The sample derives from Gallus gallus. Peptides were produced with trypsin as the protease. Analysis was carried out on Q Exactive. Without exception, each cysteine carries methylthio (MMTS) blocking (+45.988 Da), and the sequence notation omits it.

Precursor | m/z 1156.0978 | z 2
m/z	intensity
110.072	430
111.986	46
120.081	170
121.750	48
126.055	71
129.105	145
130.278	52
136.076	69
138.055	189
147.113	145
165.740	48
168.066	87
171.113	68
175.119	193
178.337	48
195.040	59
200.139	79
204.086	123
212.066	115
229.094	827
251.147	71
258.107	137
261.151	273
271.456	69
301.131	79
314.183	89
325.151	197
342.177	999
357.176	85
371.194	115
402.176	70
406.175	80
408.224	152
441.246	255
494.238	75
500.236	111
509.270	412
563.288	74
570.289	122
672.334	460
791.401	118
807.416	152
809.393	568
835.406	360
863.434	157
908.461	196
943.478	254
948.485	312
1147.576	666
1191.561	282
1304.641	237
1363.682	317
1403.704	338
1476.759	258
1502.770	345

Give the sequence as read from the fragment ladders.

The precursor at m/z 1156.0978 with charge 2+ has a neutral mass of 2310.181 Da.

y-ion series, C-terminus onward, starting at 19.018 (water plus a proton):
y1 147.113: +128.095 = K
y2 261.151: +114.038 = N
y3 408.224: +147.073 = F
y4 509.270: +101.046 = T
y5 672.334: +163.064 = Y
y6 809.393: +137.059 = H
y7 908.461: +99.068 = V
y? 1363.682: +455.221 = a stretch that the mass alone does not identify
y? 1476.759: +113.077 = L/I
End of the y ladder to MH+: 834.43 = a stretch that the mass alone does not identify

b fragments, read from the N-terminus, starting with one proton (1.007):
b2 229.094: +228.087 = a mass that would fit M + P, or N + N
b3 342.177: +113.083 = L/I
b4 441.246: +99.069 = V
b5 570.289: +129.043 = E
b7 835.406: +265.117 = a mass that would fit H + Q
b8 948.485: +113.079 = L/I
b10 1191.561: +243.076 = a mass that would fit D + Q, or E + N
b11 1304.641: +113.080 = L/I
b12 1403.704: +99.063 = V
b13 1502.770: +99.066 = V

These steps get as far as [228.087]LVE[265.117]L[243.076]LVVHYTFNK, leaving the gaps open. Read L as L or I.

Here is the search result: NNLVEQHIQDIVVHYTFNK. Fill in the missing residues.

228.087 Da is NN, whose residues add up to 228.086.
265.117 Da is QH, whose residues add up to 265.117.
243.076 Da is QD, whose residues add up to 243.086.
Peptide mass: 2310.176 Da (calculated).

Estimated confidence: 99%
Identified fragments: H immonium (110.07), F immonium (120.08), Y immonium (136.08), y1 (147.11), b2-NH3 (212.07), b2 (229.09), int(HI) (251.15), int(EQ) (258.11), y2 (261.15), int(HY) (301.13), a3 (314.18), b3-NH3 (325.15), b3 (342.18), int(VEQ) (357.18), int(HYT) (402.18), y3 (408.22), b4 (441.25), int(VEQH) (494.24), y4 (509.27), b5 (570.29), y5 (672.33), y13^2 (807.42), y6 (809.39), b7 (835.41), y7 (908.46), b16-H2O^2 (943.48), b8 (948.49), precursor-NH3^2 (1147.58), b10 (1191.56), b11 (1304.64), y11 (1363.68), b12 (1403.70), y12 (1476.76), b13 (1502.77)